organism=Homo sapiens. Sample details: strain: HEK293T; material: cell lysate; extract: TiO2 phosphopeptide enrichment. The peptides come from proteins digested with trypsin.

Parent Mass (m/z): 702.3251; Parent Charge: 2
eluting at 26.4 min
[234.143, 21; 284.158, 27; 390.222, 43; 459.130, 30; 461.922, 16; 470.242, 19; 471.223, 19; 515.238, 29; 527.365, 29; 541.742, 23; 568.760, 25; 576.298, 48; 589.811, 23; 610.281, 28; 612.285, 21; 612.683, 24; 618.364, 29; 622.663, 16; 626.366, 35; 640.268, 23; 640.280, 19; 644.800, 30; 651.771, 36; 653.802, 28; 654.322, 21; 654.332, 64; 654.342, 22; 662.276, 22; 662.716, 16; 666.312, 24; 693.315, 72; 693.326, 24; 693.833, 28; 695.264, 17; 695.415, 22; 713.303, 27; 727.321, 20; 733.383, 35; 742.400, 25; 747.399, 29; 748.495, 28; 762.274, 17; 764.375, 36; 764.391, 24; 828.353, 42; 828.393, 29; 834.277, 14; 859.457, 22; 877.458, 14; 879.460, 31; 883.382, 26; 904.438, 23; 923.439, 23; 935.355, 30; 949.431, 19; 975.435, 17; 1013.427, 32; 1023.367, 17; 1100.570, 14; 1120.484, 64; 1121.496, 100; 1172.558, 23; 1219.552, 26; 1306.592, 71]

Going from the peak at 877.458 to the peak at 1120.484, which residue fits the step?
Spacing 243.026 -> tyrosine (Y) with phosphorylation, residue mass 243.030.

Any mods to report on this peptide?
Yes, modified as follows: phosphorylation on Y4.

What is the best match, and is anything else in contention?
PSVY[Phospho]LSTPSSASK (near certain, 99%)

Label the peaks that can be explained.
234.143 -> y2 +SK, 576.298 -> y6, 764.375 -> y8 +ST, 877.458 -> y9 +L, 1120.484 -> y10 +Y[Phospho], 1219.552 -> y11 +V, 610.281 -> y11++, 1306.592 -> y12 +S, 653.802 -> y12++, 284.158 -> b3 +PSV, 640.280 -> b5 +Y[Phospho]L, 828.353 -> b7 +ST, 859.457 -> y9-H2O, 644.800 -> y12-H2O++, 693.326 -> precursor-H2O++, 693.833 -> precursor-H2O++ isotope

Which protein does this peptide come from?
CD2-associated protein (CD2AP, Q9Y5K6), residues 545 to 557.